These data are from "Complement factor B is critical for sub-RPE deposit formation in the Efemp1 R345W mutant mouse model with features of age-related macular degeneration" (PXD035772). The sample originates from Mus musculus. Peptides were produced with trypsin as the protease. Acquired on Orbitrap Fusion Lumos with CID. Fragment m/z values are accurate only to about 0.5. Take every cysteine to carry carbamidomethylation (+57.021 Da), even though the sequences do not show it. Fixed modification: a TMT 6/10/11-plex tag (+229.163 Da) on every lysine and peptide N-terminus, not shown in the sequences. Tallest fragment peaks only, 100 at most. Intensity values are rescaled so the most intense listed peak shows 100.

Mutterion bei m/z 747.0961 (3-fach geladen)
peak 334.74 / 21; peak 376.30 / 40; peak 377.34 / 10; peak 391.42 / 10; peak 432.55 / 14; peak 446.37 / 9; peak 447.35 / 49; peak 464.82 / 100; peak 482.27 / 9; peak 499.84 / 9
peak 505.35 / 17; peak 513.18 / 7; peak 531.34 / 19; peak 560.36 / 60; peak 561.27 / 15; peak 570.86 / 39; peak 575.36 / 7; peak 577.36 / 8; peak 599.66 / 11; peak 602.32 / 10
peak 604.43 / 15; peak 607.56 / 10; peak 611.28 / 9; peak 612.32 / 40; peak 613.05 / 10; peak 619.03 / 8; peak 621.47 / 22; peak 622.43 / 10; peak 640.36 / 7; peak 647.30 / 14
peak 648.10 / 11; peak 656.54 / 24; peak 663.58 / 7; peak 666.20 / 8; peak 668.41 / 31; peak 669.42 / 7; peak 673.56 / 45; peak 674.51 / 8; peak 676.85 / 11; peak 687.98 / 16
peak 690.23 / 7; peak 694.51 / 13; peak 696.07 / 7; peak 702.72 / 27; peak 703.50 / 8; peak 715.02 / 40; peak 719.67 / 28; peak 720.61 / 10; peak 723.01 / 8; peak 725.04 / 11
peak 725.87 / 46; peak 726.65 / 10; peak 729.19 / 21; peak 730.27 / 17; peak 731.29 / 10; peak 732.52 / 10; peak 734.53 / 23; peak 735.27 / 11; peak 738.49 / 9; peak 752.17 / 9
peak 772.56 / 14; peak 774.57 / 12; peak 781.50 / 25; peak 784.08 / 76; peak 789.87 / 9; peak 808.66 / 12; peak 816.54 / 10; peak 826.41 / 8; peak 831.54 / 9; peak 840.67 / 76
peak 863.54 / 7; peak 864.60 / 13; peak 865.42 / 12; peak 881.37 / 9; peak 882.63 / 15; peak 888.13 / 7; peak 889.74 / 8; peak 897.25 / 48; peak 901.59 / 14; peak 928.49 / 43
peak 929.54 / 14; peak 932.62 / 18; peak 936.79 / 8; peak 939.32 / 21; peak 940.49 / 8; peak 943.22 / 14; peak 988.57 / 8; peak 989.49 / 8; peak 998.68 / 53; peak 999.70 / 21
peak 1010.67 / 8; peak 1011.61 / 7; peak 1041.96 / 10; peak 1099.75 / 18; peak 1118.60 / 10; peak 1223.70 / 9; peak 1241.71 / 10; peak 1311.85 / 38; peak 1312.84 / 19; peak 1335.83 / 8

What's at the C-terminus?
Lysine (K)

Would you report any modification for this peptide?
Yes, it bears oxidation on M6.

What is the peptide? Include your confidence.
TTVHIM[Oxidation]PDTPEVILAK 0.99

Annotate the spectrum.
376.30 → y1
447.35 → y2
560.36 → y3
673.56 → y4
772.56 → y5
901.59 → y6
998.68 → y7
499.84 → y7^2
1099.75 → y8
1311.85 → y10
531.34 → b3
668.41 → b4
334.74 → b4^2
781.50 → b5
391.42 → b5^2
928.49 → b6
464.82 → b6^2
570.86 → b8^2
1241.71 → b9
621.47 → b9^2
734.53 → b11^2
784.08 → b12^2
840.67 → b13^2
897.25 → b14^2
932.62 → b15^2
612.32 → b9-H2O^2
888.13 → b14-H2O^2
640.36 → a4
377.34 → y1 M+1
561.27 → y3 M+1
669.42 → b4 M+1
674.51 → y4 M+1
929.54 → b6 M+1
999.70 → y7 M+1
1312.84 → y10 M+1

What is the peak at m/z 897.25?
The ion observed at m/z 897.25 is b14^2. It represents the first 14 residues (TTVHIMPDTPEVIL), charge 2+.

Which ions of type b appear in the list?
b3, b4, b5, b6, b8, b9, b11, b12, b13, b14 and b15.

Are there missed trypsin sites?
Zero missed sites.